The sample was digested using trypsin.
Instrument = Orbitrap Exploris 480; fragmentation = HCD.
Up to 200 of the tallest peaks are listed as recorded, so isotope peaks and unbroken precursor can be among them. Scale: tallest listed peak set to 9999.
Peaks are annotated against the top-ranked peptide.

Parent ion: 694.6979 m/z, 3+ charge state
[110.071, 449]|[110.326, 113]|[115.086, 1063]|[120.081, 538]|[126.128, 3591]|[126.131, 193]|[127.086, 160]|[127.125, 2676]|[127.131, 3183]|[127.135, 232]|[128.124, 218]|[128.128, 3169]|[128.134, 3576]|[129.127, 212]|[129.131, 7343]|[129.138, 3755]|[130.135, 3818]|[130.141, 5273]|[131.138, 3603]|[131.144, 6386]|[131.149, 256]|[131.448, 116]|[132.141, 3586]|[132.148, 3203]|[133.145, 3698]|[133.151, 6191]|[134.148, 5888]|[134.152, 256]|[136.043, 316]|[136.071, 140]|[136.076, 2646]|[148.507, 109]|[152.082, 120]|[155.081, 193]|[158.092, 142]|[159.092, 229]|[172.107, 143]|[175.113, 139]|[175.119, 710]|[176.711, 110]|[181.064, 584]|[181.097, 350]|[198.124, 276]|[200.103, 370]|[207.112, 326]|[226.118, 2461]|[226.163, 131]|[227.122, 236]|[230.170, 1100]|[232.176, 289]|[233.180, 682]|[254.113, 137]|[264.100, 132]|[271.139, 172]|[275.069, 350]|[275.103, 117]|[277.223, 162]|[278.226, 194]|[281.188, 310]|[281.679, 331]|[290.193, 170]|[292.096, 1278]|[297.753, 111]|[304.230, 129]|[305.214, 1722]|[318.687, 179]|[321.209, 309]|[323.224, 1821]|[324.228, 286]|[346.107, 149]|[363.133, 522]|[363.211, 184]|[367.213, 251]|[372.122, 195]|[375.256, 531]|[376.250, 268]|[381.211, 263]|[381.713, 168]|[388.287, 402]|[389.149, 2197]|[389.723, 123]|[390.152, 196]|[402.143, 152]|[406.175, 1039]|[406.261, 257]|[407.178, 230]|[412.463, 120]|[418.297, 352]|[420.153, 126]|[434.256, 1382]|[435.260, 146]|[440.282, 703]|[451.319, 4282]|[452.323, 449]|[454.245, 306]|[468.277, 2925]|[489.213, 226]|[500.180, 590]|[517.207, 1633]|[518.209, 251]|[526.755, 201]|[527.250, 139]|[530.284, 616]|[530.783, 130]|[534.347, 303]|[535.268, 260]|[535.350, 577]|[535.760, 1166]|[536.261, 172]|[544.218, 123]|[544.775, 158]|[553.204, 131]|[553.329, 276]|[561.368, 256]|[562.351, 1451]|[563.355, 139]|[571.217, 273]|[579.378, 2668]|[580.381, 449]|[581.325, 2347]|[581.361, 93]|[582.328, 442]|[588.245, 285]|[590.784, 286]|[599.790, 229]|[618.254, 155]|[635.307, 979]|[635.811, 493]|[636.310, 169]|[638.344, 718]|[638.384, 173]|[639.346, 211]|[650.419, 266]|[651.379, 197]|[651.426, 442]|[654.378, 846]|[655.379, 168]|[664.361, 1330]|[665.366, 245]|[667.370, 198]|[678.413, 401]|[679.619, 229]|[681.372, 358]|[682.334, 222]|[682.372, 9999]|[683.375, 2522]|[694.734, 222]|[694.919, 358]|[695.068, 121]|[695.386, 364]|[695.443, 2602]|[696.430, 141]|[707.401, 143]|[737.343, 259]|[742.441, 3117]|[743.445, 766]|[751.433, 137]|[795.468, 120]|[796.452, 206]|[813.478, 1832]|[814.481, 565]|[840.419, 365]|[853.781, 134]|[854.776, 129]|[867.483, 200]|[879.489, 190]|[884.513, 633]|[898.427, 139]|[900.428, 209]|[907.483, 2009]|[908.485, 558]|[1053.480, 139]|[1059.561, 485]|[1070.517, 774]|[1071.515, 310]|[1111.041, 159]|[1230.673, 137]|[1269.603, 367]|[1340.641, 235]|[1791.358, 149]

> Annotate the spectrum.
451.319 = y1 +K(tmtpro); 226.163 = y1(2+); 579.378 = y2 +Q; 290.193 = y2(2+); 742.441 = y3 +Y; 813.478 = y4 +A; 884.513 = y5 +A; 434.256 = b1 +(tmtpro)-E; 581.325 = b2 +F; 682.372 = b3 +T; 907.483 = b5 +PQ; 1070.517 = b6 +M(diox); 1269.603 = b8 +QA; 1340.641 = b9 +A; 561.368 = y2-H2O; 562.351 = y2-NH3; 281.679 = y2-NH3(2+); 363.211 = y3-NH3(2+); 795.468 = y4-H2O; 796.452 = y4-NH3; 867.483 = y5-NH3; 664.361 = b3-H2O; 1053.480 = b6-NH3; 406.261 = a1; 553.329 = a2; 654.378 = a3; 879.489 = a5; 172.107 = int. QA-CO; 198.124 = int. PQ-CO; 200.103 = int. QA; 226.118 = int. PQ; 264.100 = int. QM(diox)-CO; 271.139 = int. QAA; 292.096 = int. QM(diox); 363.133 = int. M(diox)QA; 389.149 = int. PQM(diox); 420.153 = int. QM(diox)Q; 517.207 = int. PQM(diox)Q; 588.245 = int. PQM(diox)QA; 120.081 = Imm-F; 136.076 = Imm-Y; 305.214 = tag ion; 126.128 = reporter ion; 126.131 = reporter ion; 127.125 = reporter ion; 127.131 = reporter ion; 127.135 = reporter ion; 128.124 = reporter ion; 128.128 = reporter ion; 128.134 = reporter ion; 129.127 = reporter ion; 129.131 = reporter ion; 129.138 = reporter ion; 130.135 = reporter ion; 130.141 = reporter ion; 131.138 = reporter ion; 131.144 = reporter ion; 131.149 = reporter ion; 132.141 = reporter ion; 132.148 = reporter ion; 133.145 = reporter ion; 133.151 = reporter ion; 134.148 = reporter ion; 134.152 = reporter ion; 227.122 = int. PQ M+1; 390.152 = int. PQM(diox) M+1; 435.260 = b1 M+1; 452.323 = y1 M+1; 518.209 = int. PQM(diox)Q M+1; 563.355 = y2-NH3 M+1; 580.381 = y2 M+1; 582.328 = b2 M+1; 655.379 = a3 M+1; 665.366 = b3-H2O M+1; 683.375 = b3 M+1; 743.445 = y3 M+1; 814.481 = y4 M+1; 908.485 = b5 M+1; 1071.515 = b6 M+1

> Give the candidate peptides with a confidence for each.
(tmtpro)-EFTPQM(diox)QAAYQK(tmtpro)
ID confidence: 0.90

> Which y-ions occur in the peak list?
y1, y2, y3, y4 and y5.

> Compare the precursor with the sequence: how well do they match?
Calc. m/z 694.6989, error -1.4 ppm.

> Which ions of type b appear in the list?
b1, b2, b3, b5, b6, b8 and b9.

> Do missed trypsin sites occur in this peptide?
No, none.